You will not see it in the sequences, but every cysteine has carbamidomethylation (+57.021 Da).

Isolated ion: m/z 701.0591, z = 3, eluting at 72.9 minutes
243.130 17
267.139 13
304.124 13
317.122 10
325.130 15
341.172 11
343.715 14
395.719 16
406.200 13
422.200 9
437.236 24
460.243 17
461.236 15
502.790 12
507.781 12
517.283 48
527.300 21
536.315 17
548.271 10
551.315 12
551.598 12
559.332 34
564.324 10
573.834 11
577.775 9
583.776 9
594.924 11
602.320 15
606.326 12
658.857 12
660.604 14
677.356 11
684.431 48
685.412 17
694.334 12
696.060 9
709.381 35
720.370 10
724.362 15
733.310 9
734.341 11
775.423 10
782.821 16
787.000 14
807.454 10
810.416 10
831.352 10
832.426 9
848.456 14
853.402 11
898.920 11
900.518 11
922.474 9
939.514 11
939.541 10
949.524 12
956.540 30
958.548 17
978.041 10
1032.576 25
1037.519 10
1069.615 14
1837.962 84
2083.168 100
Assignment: GKIYGSALELIGNTPLVEVK
Assignment confidence: 0.99
Competing matches: nothing close
Modified residues: none | Elemental formula: C96H161N23O29 | Mass error: -13.1 ppm | Intensity explained: 34% | Backbone bonds with an ion: 10 of 19 | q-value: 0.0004 | Measured neutral mass: 2100.155 Da | Order taken from the database: G1-K2, I3-S6, G12-N13, P15-V19
What each peak is: 1837.962: b18-H2O, 684.431: y6, 709.381: b14^2, 956.540: y9, 1032.576: b10, 460.243: b9^2, 958.548: y18^2, 395.719: b8^2, 1069.615: y10, 507.781: b10-H2O^2, 606.326: b6, 658.857: b13^2, 949.524: y18-H2O^2, 677.356: b7, 939.514: y9-NH3, 564.324: b11-H2O^2, 978.041: b19^2

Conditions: The proteins had been digested by trypsin.